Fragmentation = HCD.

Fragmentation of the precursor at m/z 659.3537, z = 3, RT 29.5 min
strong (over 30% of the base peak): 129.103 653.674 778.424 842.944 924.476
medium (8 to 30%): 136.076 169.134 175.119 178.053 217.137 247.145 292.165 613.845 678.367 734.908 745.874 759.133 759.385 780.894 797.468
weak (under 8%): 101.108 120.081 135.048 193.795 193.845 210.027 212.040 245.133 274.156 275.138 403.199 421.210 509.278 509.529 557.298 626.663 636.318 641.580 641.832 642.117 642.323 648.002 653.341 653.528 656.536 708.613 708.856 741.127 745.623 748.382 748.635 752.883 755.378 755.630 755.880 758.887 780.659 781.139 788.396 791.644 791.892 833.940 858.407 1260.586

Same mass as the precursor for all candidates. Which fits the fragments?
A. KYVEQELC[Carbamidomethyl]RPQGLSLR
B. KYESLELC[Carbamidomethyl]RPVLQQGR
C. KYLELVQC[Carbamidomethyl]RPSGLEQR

B fits best. b and y ion matches: 4 for A, 11 for B and 4 for C.

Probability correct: 99%
Assigned peaks:
* 924.48 = y15(2+)
* 842.94 = y14(2+)
* 778.42 = y13(2+)
* 653.67 = precursor-NH3(3+)
* 678.37 = y11(2+)
* 175.12 = y1
* 613.85 = y10(2+)
* 797.47 = y7
* 136.08 = imm. Y
* 734.91 = y12(2+)
* 292.17 = b2
* 833.94 = y14-H2O(2+)
* 101.11 = a1
* 275.14 = b2-NH3
* 557.30 = y9(2+)
* 421.21 = b3
* 274.16 = b2-H2O
* 403.20 = b3-H2O